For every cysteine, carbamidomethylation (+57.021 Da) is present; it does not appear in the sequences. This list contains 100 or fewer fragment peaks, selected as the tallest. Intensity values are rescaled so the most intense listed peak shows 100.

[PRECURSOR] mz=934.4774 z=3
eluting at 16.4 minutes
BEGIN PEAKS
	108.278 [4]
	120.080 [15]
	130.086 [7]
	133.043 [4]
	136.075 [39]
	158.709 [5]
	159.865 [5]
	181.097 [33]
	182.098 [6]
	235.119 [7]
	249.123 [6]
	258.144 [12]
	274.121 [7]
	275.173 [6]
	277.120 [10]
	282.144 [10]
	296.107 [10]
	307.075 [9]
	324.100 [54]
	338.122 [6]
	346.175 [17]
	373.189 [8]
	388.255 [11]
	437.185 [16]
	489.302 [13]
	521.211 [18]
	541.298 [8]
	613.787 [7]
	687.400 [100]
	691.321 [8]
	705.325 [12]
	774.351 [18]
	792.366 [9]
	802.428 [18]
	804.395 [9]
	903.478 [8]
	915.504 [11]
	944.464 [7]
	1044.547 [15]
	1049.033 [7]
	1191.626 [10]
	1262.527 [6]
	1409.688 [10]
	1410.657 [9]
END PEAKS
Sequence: YCLVAVPHGNDIASLFELDPTTLQK
Assignment confidence: 99%
Other candidates: none in contention
PTMs: only the fixed ones | Formula: C126H197N31O39S | Calculated mass: 2800.4106 Da | Mass error: -0.1 ppm | Bond coverage: 11 of 24 | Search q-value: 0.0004 | Neutral mass: 2800.410 Da | Order not fixed by the main ion series: Y1-C2, V4-D11, I12-L15, P20-T21, Q24-K25
Annotated peaks: y2+ = 275.173, y3+ = 388.255, y4+ = 489.302, y6+ = 687.400, y7+ = 802.428, y8+ = 915.504, y9+ = 1044.547, y10+ = 1191.626, b2+ = 324.100, b3+ = 437.185, b11++ = 613.787, y1-NH3+ = 130.086, y2-NH3+ = 258.144, a2+ = 296.107, int PH = 235.119, int FE-CO = 249.123, int CL = 274.121, int FE = 277.120, int CLV = 373.189, int PHGND = 521.211, int PTTLQ = 541.298, F immonium = 120.080, C(cam) immonium = 133.043, Y immonium = 136.075

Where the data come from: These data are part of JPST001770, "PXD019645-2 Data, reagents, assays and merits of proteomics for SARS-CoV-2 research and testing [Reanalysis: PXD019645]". Digestion was done with trypsin. Spectra were acquired on Orbitrap Fusion Lumos.